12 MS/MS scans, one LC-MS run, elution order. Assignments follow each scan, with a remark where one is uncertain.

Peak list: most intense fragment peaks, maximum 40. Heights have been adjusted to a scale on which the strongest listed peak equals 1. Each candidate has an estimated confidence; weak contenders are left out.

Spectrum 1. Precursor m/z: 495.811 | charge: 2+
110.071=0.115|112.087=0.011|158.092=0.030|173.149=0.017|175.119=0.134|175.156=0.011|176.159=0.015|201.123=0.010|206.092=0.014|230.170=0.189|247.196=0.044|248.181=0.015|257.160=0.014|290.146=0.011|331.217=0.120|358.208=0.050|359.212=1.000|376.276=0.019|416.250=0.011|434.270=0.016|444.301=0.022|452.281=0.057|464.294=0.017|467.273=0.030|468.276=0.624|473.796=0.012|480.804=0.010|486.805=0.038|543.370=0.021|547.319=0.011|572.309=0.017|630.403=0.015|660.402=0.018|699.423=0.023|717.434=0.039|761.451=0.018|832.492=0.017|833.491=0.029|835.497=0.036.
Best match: (+229.16)-TLVSSVR
Match confidence: 0.99
Formula: C40[13C]4H80N11[15N]O13; Calculated mass: 989.6072 Da; Protein: 2-amino-3,7-dideoxy-D-threo-hept-6-ulosonate synthase (DQK91_05050, A0A6P1ZKA1)
Explained peaks: cleaved tag at 230.170 | y1 at 175.119 | b1 at 331.217 | b5 at 717.434 | precursor-H2O^2+ at 486.805 | y1-NH3 at 158.092 | b5-H2O at 699.423 | b2 at 444.301 | b3 at 543.370 | y6 at 660.402 | b4 at 630.403 | y2-NH3 at 257.160 | imm R-NH3 at 112.087 | y5 at 547.319

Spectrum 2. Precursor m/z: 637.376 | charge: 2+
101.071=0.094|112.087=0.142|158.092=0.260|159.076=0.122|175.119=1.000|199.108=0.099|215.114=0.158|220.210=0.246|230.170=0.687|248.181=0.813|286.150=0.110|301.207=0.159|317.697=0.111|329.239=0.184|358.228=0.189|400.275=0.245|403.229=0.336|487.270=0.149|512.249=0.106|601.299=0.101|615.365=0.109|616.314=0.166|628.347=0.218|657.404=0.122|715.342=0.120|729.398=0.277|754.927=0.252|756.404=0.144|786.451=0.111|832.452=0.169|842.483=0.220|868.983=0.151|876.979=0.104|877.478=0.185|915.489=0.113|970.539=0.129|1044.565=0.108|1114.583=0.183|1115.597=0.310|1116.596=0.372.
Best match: (+229.16)-ALQQTLGTGR
Match confidence: 0.60
Explained peaks: y1 at 175.119 | cleaved tag at 230.170 | y1-NH3 at 158.092 | b1 at 301.207 | y2-NH3 at 215.114 | y9^2+ at 487.270 | imm R-NH3 at 112.087 | imm Q at 101.071
Looks chimeric with: (+229.16)-QEELLQAGR, 2+, precursor 636.86. Ions: b3 at 616.314 | y6 at 657.404 | b4 at 729.398 | y7 at 786.451 | b5 at 842.483 | y8 at 915.489 | b6 at 970.539

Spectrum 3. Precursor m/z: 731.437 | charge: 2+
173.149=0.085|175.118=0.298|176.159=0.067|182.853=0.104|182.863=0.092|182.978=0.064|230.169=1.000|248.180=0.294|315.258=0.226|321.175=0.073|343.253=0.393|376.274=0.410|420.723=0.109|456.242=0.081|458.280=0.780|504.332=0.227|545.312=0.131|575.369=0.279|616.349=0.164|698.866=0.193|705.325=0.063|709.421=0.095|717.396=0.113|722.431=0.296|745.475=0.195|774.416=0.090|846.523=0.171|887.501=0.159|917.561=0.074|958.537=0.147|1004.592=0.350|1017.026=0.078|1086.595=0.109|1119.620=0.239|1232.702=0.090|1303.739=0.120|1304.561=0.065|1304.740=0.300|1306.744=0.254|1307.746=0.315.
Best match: (+229.16)-IDSATGLAQK(+229.16)
Match confidence: 0.99
Formula: C58[13C]8H114N14[15N]2O20; Calculated mass: 1460.8604 Da
Explained peaks: cleaved tag at 230.169 | b2 at 458.280 | y1 at 376.274 | b1 at 343.253 | y8 at 1004.592 | precursor-H2O^2+ at 722.431 | y3 at 575.369 | y9 at 1119.620 | y2 at 504.332 | a1 at 315.258 | y5 at 745.475 | y6 at 846.523 | b4 at 616.349 | b7 at 887.501 | b8 at 958.537 | b3 at 545.312 | b5 at 717.396 | b9 at 1086.595 | b6 at 774.416 | y7 at 917.561

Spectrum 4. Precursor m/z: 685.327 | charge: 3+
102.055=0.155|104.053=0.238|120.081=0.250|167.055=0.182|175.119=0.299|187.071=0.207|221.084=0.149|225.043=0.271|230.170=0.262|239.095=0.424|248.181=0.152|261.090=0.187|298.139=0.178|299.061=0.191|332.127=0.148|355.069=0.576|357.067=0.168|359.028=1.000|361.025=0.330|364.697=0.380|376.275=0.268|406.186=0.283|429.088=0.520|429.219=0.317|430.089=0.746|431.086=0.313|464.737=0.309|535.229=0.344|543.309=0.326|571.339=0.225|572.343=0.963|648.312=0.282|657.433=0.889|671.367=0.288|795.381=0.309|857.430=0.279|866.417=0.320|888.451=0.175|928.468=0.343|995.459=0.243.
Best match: (+229.16)-AGGQQGEAMEAFLEAC(+57.02)R
Match confidence: 0.99
Formula: C82[13C]4H137N24[15N]O29S2; Calculated mass: 2052.9560 Da
Explained peaks: y4 at 535.229 | b8 at 928.468 | b4 at 543.309 | y7 at 866.417 | y6 at 795.381 | y1 at 175.119 | b5 at 671.367 | y3 at 406.186 | y5 at 648.312 | b7 at 857.430 | cleaved tag at 230.170 | imm F at 120.081 | y8 at 995.459 | imm M at 104.053 | imm E at 102.055 | internal EAM at 332.127

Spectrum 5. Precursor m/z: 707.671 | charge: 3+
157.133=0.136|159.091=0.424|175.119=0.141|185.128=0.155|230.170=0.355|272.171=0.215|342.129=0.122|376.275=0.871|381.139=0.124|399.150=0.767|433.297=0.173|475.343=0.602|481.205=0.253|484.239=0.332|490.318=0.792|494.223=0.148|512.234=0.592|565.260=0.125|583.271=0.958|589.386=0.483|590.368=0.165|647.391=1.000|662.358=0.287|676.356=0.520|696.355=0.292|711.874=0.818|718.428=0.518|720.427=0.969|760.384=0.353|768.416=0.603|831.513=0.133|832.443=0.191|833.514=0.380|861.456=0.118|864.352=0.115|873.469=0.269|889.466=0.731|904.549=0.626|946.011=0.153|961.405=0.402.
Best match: (+229.16)-ELC(+57.02)AGIWTPGC(+57.02)EDLDR
Match confidence: 0.90
Formula: C87[13C]4H142N23[15N]O30S2; Calculated mass: 2119.9870 Da
Explained peaks: imm W at 159.091 | y8 at 961.405 | cleaved tag at 230.170 | b5 at 760.384 | b6 at 873.469 | y8^2+ at 481.205 | y1 at 175.119 | y7 at 864.352

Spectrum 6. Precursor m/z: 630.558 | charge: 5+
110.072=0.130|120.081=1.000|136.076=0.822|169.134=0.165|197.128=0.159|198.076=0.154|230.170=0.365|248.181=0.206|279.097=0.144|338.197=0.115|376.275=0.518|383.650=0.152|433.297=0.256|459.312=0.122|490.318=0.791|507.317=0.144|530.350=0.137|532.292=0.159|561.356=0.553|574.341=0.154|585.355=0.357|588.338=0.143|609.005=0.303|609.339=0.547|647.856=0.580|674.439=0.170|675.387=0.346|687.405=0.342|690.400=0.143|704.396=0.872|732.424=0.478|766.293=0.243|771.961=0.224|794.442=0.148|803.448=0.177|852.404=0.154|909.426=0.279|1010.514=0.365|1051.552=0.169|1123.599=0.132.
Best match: (+229.16)-K(+229.16)YTEEQGIPTIMTVGGDPVIAGGK(+229.16)
Match confidence: 0.90
Formula: C132[13C]12H237N30[15N]3O42S; Calculated mass: 3147.7458 Da
Explained peaks: b8^2+ at 704.396 | imm Y at 136.076 | y3 at 490.318 | b7^2+ at 647.856 | y4 at 561.356 | y1 at 376.275 | cleaved tag at 230.170 | y2 at 433.297 | b10^2+ at 803.448 | y5 at 674.439 | b10-H2O^2+ at 794.442

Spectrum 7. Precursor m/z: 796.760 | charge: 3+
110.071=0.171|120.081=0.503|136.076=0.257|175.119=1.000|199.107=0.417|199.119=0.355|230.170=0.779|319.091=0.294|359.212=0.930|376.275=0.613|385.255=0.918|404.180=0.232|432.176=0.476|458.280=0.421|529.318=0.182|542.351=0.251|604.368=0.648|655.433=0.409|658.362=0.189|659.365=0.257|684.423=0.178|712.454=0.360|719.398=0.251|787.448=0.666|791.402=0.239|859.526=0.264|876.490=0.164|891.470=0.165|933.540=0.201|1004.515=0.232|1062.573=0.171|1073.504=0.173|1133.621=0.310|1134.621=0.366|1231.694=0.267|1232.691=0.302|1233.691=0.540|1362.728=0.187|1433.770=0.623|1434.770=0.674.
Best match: (+229.16)-VNVIGFTQAGVDNEC(+57.02)GIPIR
Match confidence: 0.90
Formula: C101[13C]4H171N28[15N]O32S; Calculated mass: 2387.2470 Da; Protein: Deacylase (DQK91_21030, A0A6P1ZA41)
Explained peaks: y1 at 175.119 | y3 at 385.255 | cleaved tag at 230.170 | imm F at 120.081 | b4 at 655.433 | b5 at 712.454 | b6 at 859.526 | b3 at 542.351 | y9 at 1073.504

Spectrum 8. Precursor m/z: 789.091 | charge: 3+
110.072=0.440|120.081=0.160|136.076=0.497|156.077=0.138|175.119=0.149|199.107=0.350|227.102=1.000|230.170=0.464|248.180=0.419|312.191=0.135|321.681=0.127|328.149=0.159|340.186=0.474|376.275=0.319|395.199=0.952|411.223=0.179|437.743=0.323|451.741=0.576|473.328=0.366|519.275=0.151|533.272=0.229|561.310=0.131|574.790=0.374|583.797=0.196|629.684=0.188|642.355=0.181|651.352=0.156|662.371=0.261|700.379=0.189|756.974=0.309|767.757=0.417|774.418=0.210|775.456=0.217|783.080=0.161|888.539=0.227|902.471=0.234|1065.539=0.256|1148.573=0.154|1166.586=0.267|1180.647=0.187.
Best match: (+229.16)-FLGDIIYEHM(+15.99)EK(+229.16)PDAI
Match confidence: 0.90
Formula: C103[13C]8H171N21[15N]2O31S; Calculated mass: 2364.2441 Da; Protein: (Fe-S)-binding protein (DQK91_09065, A0A6P1ZGE9)
Explained peaks: imm Y at 136.076 | cleaved tag at 230.170 | imm H at 110.072 | precursor-CH4SO^3+ at 767.757 | b4 at 662.371 | b6 at 888.539 | b5 at 775.456 | b8 at 1180.647 | precursor-H2O^3+ at 783.080 | imm F at 120.081

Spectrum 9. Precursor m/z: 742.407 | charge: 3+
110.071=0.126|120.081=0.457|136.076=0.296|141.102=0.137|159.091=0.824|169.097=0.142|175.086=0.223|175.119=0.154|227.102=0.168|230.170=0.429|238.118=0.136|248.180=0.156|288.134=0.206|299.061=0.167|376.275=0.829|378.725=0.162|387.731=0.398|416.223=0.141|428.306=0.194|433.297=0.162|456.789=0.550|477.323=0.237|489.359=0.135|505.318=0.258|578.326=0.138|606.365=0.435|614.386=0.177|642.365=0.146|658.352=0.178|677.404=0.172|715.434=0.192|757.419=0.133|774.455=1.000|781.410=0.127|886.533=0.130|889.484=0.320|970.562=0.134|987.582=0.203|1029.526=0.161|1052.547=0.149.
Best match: (+229.16)-LYAM(+15.99)GFTPGTALVIESPGR
Match confidence: 0.90
Formula: C98[13C]4H162N23[15N]O29S; Calculated mass: 2224.1765 Da
Explained peaks: imm F at 120.081 | cleaved tag at 230.170 | imm Y at 136.076 | y6 at 658.352 | b7 at 1029.526 | y1 at 175.119 | y4 at 416.223 | y7 at 757.419 | b5 at 781.410

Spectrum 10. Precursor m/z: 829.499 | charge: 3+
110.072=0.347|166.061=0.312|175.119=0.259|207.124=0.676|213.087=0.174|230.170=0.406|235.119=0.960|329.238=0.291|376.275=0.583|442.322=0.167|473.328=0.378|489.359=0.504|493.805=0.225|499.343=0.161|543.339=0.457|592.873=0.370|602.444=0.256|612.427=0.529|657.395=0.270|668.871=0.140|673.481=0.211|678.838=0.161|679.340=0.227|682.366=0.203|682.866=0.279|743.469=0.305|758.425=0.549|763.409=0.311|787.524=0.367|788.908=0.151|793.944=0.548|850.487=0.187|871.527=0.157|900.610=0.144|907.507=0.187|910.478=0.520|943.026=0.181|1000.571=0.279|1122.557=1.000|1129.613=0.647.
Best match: (+229.16)-K(+229.16)DVNAVVESDALNAILK(+229.16)
Match confidence: 0.99
Formula: C102[13C]12H195N24[15N]3O33; Calculated mass: 2485.4724 Da; Protein: Chemotaxis protein (DQK91_13875, A0A6P1ZE19)
Explained peaks: y1 at 376.275 | b10^2+ at 758.425 | b11^2+ at 793.944 | y2 at 489.359 | b6^2+ at 543.339 | cleaved tag at 230.170 | b7^2+ at 592.873 | y5 at 787.524 | b8^2+ at 657.395 | y3 at 602.444 | b5^2+ at 493.805 | y4 at 673.481 | b13^2+ at 907.507 | b12^2+ at 850.487 | b14^2+ at 943.026 | y6 at 900.610

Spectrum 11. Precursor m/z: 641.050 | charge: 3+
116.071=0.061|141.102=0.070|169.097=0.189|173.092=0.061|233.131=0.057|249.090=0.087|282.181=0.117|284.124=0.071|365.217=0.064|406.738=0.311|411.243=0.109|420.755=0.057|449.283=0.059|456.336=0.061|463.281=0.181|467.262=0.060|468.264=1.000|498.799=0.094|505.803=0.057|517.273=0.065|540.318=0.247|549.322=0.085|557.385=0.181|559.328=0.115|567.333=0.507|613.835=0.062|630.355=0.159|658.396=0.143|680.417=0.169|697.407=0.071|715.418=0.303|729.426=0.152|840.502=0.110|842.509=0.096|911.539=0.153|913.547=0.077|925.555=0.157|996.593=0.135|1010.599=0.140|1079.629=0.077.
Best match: (+229.16)-ILTPEGAPALVLENVR
Match confidence: 0.99
Formula: C84[13C]4H150N21[15N]O25; Calculated mass: 1920.1247 Da
Explained peaks: b3 at 557.385 | y5 at 630.355 | b7 at 911.539 | y6 at 729.426 | y9 at 1010.599 | internal PAL at 282.181 | b6 at 840.502 | y7 at 842.509 | b9 at 1079.629 | y8 at 913.547 | internal PEG at 284.124 | y4 at 517.273 | y6^2+ at 365.217 | b2 at 456.336 | y9^2+ at 505.803

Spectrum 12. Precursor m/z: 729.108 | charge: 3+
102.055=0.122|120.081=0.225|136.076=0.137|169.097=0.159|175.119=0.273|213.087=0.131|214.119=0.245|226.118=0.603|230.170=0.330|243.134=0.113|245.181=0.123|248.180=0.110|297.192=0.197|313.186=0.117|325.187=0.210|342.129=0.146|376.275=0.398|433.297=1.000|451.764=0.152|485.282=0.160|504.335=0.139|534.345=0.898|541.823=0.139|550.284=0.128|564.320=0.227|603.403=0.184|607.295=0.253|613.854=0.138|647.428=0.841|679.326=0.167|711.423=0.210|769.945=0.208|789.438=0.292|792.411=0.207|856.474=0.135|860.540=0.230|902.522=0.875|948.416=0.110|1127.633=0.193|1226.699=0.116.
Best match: (+229.16)-LM(+15.99)AEVLPAGVVNVITGK(+229.16)
Match confidence: 0.99
Formula: C93[13C]8H175N21[15N]2O27S; Calculated mass: 2184.2958 Da
Explained peaks: y2 at 433.297 | y3 at 534.345 | b6 at 902.522 | y4 at 647.428 | internal PAG at 226.118 | y1 at 376.275 | cleaved tag at 230.170 | b5 at 789.438 | internal VN at 214.119 | y6 at 860.540 | internal PAGV at 325.187 | b9 at 1127.633 | internal PA at 169.097 | imm E at 102.055 | internal VVN at 313.186 | b10 at 1226.699
Looks chimeric with: (+229.16)-EM(+15.99)TPDEAGDSLLEMMLR, 3+, precursor 728.35. Ions: y1 at 175.119 | y4 at 550.284 | b3 at 607.295 | y5 at 679.326 | y6 at 792.411 | b6 at 948.416

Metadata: Species sampled: Oceanidesulfovibrio marinus. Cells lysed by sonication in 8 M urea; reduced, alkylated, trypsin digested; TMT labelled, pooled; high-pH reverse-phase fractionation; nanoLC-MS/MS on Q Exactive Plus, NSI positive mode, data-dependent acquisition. Sample details: run type: fraction series; strain: CS1; material: cells. The digest was prepared with trypsin. Peptides were fragmented with HCD and the spectra were recorded on Q Exactive Plus.